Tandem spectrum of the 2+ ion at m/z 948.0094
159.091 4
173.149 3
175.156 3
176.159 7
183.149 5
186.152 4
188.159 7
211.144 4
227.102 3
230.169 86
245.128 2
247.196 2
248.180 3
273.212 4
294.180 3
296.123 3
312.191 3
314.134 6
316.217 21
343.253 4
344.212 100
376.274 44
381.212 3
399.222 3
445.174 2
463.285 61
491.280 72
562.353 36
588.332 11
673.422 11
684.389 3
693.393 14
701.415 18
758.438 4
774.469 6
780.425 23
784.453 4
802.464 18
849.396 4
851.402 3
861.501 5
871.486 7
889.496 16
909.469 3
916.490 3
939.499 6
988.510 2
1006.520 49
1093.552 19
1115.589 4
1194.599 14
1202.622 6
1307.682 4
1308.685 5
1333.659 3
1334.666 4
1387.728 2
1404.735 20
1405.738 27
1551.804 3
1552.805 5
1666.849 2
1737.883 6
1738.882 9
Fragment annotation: b1+ = 344.212, intact tag = 230.169, b2+ = 491.280, a2+ = 463.285, y6+ = 1006.520, y1+ = 376.274, y2+ = 562.353, y10+ isotope = 1405.738, y4+ = 780.425, a1+ = 316.217, y10+ = 1404.735, y7+ = 1093.552, b5+ = 802.464, b4+ = 701.415, b6+ = 889.496, y3+ = 693.393, y8+ = 1194.599, a4+ = 673.422, b3+ = 588.332, b6-H2O+ = 871.486, a5+ = 774.469, b9+ = 1202.622, int(SPE) = 314.134, precursor-NH3++ = 939.499, a6+ = 861.501, y9+ isotope = 1308.685, int(PL-CO) = 183.149, b8+ = 1115.589, y9+ = 1307.682, b5-H2O+ = 784.453, int(PL) = 211.144, immonium W = 159.091, b10+ isotope = 1334.666, int(PLT-H2O) = 294.180, int(PLT) = 312.191, y5+ = 909.469, int(SPE-H2O) = 296.123, int(PE) = 227.102, int(PLTS) = 399.222, b10+ = 1333.659, y11+ = 1551.804, b4-NH3+ = 684.389, y6-H2O+ = 988.510, int(FP) = 245.128, int(PESM) = 445.174
Putative IDs:
* [TMT6plex]-NFPLTSPESMWK[TMT6plex] | confident
Mods: a TMT 6/10/11-plex tag on the N-terminus and a TMT 6/10/11-plex tag on K12
Molecular formula: C82[13C]8H137N17[15N]2O23S
Calculated mass: 1894.0065 Da
Mass error: -1.2 ppm
Explained intensity: 91%
Bond coverage: 11 of 11
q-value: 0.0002
Neutral mass: 1894.004 Da
Order not shown by the fragments: none

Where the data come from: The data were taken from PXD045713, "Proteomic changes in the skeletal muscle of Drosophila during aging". Biological source: Drosophila melanogaster. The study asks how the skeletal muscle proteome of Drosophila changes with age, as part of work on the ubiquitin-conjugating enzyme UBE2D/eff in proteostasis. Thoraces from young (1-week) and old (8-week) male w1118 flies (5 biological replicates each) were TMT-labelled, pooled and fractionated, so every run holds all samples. Sample details: run type: fraction series; strain: w1118; material: thorax (skeletal muscle), male; mixed conditions: age 1 week and 8 weeks; fraction: 5. Peptides were produced with trypsin as the protease. Spectra were acquired by HCD fragmentation; the instrument was Orbitrap Fusion.